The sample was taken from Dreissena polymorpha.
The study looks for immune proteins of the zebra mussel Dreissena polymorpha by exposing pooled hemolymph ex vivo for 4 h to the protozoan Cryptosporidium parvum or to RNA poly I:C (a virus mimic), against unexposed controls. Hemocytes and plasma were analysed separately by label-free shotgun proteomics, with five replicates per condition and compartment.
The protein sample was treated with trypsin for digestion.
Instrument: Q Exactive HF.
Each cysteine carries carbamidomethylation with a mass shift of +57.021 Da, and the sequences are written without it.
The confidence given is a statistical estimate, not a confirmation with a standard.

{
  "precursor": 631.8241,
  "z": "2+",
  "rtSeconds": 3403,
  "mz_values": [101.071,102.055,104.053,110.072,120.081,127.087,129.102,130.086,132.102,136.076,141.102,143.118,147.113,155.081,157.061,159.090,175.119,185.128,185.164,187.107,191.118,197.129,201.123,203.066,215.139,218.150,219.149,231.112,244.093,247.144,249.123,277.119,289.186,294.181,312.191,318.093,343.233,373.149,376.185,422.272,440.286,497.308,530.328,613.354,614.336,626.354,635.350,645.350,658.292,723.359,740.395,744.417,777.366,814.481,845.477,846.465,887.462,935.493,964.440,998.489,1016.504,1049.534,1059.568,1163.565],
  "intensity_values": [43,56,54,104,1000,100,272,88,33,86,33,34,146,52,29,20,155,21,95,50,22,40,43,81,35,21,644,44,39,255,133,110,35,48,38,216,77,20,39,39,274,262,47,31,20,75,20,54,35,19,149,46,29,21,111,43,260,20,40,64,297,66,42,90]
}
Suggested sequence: VFEFNEGPPVK
Conf.: 0.99
Modified residues: none; Chemical formula: C60H87N13O17; Calculated monoisotopic mass: 1261.6343 Da; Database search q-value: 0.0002; Protein: Uncharacterized protein (DPMN_053177, A0A9D4CLM5); Taxon: Dreissena polymorpha
Peak assignments:
  120.081 imm. F
  219.149 a2
  1016.504 y9
  440.286 y4
  129.102 y1-H2O
  497.308 y5
  887.462 y8
  247.144 b2
  740.395 y7
  147.113 y1
  249.123 FE-CO internal
  277.119 FE internal
  127.087 GP-CO internal
  1163.565 y10
  130.086 y1-NH3
  343.233 y3
  626.354 y6
  998.489 y9-H2O
  102.055 imm. E
  155.081 GP internal
  294.181 PPV internal
  197.129 PV internal
  376.185 b3
  244.093 NE internal
Another precursor seems to contribute: SDDVTVDAGLAAK [z=2] - b2 203.066, y2 218.150, y3 289.186, b3 318.093, y6 530.328, y9 845.477, y11 1059.568